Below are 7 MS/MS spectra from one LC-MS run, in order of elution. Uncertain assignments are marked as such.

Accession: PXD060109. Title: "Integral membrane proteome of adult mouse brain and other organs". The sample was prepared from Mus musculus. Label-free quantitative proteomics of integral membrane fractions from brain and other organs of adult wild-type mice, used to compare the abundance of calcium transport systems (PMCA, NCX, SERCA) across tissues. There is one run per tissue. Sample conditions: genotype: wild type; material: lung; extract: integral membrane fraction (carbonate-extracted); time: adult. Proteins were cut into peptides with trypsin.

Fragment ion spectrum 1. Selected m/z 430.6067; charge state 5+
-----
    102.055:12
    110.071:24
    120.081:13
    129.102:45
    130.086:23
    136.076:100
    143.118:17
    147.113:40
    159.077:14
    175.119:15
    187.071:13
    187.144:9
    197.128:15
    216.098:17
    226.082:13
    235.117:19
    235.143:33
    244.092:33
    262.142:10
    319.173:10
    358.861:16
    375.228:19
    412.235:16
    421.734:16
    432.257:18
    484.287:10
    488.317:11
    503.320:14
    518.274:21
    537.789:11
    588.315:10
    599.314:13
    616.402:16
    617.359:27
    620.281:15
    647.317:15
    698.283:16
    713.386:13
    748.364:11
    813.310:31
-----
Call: YVDSSHDRDPHQLN[Deamidated]SHLK (confidence 0.55) / none of these (confidence 0.45)
Fragment ions: y1 147.113, y4 484.287, y5 599.314, y9++ 537.789, y9+++ 358.861, y1-H2O 129.102, y1-NH3 130.086, a2 235.143, imm H 110.071, imm Y 136.076

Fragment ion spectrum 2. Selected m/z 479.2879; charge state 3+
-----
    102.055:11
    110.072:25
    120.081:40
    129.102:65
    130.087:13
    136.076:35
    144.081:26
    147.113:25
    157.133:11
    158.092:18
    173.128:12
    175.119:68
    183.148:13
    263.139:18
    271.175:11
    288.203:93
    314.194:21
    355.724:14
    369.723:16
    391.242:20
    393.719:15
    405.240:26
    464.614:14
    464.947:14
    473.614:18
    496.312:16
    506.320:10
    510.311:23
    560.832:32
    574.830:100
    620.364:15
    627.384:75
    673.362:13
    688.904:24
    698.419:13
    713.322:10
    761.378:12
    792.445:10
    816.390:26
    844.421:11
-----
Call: RRPLNTAPIQ[Deamidated]LR (confidence 0.90)
Fragment ions: y1 175.119, y2 288.203, y5 627.384, y5++ 314.194, y6 698.419, b6++ 369.723, b7++ 405.240, b9++ 510.311, b10++ 574.830, y1-NH3 158.092, y2-NH3 271.175, b4-NH3 506.320, b5-NH3 620.364, b7-NH3 792.445, prec-NH3+++ 473.614

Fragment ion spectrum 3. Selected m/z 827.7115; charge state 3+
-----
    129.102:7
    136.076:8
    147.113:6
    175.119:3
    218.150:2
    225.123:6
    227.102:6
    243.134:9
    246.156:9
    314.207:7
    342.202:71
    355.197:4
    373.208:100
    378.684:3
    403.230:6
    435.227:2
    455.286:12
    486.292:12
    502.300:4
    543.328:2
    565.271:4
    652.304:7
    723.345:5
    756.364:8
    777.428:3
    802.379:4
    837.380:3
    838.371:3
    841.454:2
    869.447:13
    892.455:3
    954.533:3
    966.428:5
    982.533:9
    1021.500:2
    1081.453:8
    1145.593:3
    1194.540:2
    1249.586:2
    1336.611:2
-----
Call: IKDC[Carbamidomethyl]VDAPTEGTLN[Deamidated]ENASFGDAR (confidence 0.85) / none of these (confidence 0.15)
Fragment ions: y1 175.119, y2 246.156, y5 565.271, y6 652.304, y7 723.345, y8 837.380, y9 966.428, y10 1081.453, y11 1194.540, b7 802.379

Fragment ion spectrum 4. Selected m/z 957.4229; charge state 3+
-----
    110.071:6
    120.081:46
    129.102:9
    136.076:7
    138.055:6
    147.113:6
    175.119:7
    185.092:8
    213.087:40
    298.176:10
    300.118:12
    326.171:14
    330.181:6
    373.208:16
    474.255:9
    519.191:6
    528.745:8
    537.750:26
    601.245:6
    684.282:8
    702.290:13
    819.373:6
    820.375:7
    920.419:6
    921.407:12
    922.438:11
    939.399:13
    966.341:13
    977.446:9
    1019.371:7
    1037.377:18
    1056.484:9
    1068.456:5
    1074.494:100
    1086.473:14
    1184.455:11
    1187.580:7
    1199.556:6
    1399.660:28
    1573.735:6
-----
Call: SPS[Phospho]LEEGADAFISSPDIPGTSEETPEK (confidence 0.60) / S[Phospho]PSLEEGADAFISSPDIPGTSEETPEK (confidence 0.35)
The doubt is over which residue is modified.
Fragment ions for the first candidate: y1 147.113, y3 373.208, y4 474.255, y7 819.373, y8 920.419, y9 977.446, y10 1074.494, y10++ 537.750, y11 1187.580, y13 1399.660, y15 1573.735, b2 185.092, b9 966.341, b10 1037.377, b11 1184.455, y1-H2O 129.102, y10-H2O 1056.484, y10-H2O++ 528.745, b10-H3PO4 939.399, b10-H2O 1019.371, b11-H3PO4 1086.473, b12-H3PO4 1199.556, int(PD) 213.087, int(SPD) 300.118, int(PDI) 326.171, int(PGTSEE) 601.245, imm F 120.081

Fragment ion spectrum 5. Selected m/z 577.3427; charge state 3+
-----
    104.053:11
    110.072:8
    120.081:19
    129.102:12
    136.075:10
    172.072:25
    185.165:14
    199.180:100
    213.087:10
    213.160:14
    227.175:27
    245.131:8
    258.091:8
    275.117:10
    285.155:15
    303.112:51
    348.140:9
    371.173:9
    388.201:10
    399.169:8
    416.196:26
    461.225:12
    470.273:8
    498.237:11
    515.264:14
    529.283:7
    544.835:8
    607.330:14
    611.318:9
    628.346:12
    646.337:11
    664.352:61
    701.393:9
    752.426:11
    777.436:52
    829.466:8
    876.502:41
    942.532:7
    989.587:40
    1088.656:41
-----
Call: LLGNMIVIVLGHH[Oxidation]LGK (confidence 0.65) / LLGNMIVIVLGH[Oxidation]HLGK (confidence 0.05) / none of these (confidence 0.30)
The doubt is over which residue is modified.
Fragment ions for the first candidate: y4 470.273, y5 607.330, y6 664.352, y7 777.436, y8 876.502, y9 989.587, y10 1088.656, y10++ 544.835, y14++ 752.426, b2 227.175, b5 529.283, y1-H2O 129.102, a2 199.180, int(GN) 172.072, int(IV-CO) 185.165, int(IV) 213.160, int(MI) 245.131, int(LGN) 285.155, int(GNM) 303.112, int(GHH[Oxidation]) 348.140, int(LGNM) 416.196, int(LGHH[Oxidation]) 461.225, imm M 104.053, imm H 110.072

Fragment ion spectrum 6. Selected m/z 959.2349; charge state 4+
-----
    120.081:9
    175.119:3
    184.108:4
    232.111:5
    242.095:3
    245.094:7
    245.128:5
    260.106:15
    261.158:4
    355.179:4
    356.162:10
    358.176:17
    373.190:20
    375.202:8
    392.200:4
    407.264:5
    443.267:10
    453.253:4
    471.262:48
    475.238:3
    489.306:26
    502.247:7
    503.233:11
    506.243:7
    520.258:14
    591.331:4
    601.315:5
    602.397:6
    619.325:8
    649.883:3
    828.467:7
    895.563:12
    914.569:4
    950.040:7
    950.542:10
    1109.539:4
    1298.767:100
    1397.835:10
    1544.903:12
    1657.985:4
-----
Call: none found

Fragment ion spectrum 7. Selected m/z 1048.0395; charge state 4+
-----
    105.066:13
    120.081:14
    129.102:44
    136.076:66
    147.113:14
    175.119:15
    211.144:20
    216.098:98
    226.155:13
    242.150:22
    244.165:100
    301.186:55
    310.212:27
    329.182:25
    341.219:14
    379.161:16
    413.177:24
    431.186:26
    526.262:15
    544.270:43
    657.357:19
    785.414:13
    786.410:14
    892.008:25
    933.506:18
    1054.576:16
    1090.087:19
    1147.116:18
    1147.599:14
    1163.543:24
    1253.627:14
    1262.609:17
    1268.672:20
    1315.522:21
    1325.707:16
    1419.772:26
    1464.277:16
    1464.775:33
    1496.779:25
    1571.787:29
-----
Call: SQSQILQTNYVDYLDELALEIGAKPDFVSLFFK[Carbamidomethyl]DPK (confidence 0.20) / SQSQILQTNYVDYLDELALEIGAKPDFVSLFFKD[Carbamidomethyl]PK (confidence 0.05) / SQSQILQTNYVDYLDELALEIGAKPD[Carbamidomethyl]FVSLFFKDPK (confidence 0.05) / none of these (confidence 0.70)
The doubt is over which residue is modified.
Fragment ions for the first candidate: y1 147.113, y2 244.165, y12 1496.779, y16++ 933.506, y18++ 1054.576, y19++ 1090.087, y22++ 1268.672, b2 216.098, b4 431.186, b5 544.270, b6 657.357, b7 785.414, y1-H2O 129.102, y2-H2O 226.155, b4-H2O 413.177, b5-H2O 526.262, int(QI) 242.150, int(SQI) 329.182, int(TNY) 379.161, imm F 120.081, imm Y 136.076